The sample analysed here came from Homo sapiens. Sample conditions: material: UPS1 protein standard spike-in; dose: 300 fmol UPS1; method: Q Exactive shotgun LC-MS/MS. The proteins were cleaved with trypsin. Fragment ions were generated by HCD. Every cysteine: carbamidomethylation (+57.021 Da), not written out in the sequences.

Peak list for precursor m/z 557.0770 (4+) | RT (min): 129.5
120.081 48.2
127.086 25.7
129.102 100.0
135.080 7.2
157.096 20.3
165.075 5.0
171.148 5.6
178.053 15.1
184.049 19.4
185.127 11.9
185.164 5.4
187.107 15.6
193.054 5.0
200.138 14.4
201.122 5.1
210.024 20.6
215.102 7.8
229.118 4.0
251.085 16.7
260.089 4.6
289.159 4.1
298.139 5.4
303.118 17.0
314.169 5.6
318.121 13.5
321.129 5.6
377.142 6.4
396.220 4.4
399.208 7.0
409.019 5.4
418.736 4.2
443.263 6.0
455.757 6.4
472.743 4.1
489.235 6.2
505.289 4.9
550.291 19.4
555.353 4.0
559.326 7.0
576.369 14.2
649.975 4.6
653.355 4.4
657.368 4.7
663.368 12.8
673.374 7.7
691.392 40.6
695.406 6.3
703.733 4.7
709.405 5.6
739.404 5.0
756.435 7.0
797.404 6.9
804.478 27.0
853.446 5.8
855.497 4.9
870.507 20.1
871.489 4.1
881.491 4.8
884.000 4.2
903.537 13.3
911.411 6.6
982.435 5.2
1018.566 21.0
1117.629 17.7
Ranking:
1. (carb)-VGSAKPGLQKVVDVLDSIKTK: high
Molecular formula: C98H173N27O31; Calculated mass: 2224.2791 Da; Precursor mass error: -0.1 ppm; Matched intensity: 40%; From protein: Carbonic anhydrase 2 (CA2, P00918); Taxon: Homo sapiens
Fragment annotation: 129.102 y1-H2O | 314.169 internal VVD | 396.220 internal PGLQ | 443.263 y8-H2O^2+ | 505.289 b10^2+ | 559.326 y10^2+ | 576.369 y5 | 653.355 b13-NH3^2+ | 673.374 y6-H2O | 691.392 y6 | 804.478 y7 | 870.507 y16^2+ | 881.491 b9 | 903.537 y8 | 1018.566 y9 | 1117.629 y10